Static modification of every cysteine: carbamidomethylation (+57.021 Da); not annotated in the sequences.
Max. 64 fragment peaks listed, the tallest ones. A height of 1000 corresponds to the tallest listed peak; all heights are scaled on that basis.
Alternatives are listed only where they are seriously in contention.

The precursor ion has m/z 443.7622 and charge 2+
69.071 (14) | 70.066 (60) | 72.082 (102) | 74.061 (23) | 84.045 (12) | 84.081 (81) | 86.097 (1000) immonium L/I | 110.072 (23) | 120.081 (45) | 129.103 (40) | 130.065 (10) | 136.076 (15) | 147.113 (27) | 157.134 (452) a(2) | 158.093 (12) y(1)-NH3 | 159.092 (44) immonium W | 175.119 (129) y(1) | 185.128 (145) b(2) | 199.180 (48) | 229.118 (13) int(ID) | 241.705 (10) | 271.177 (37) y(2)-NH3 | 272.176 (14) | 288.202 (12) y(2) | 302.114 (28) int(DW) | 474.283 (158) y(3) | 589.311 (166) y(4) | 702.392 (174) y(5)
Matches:
1. ALIDWIR | almost certain
Chemical formula: C42H67N11O10; Calculated mass: 885.5072 Da; Share of listed intensity explained: 82%; Cleavages seen: 5 of 6; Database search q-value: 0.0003; Species: Mus musculus

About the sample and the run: Biological source: Mus musculus. Sample details: strain: GAN-KP gastric cancer cells; material: extracellular vesicles from conditioned medium. Proteins were digested with trypsin. Source instrument: Q Exactive.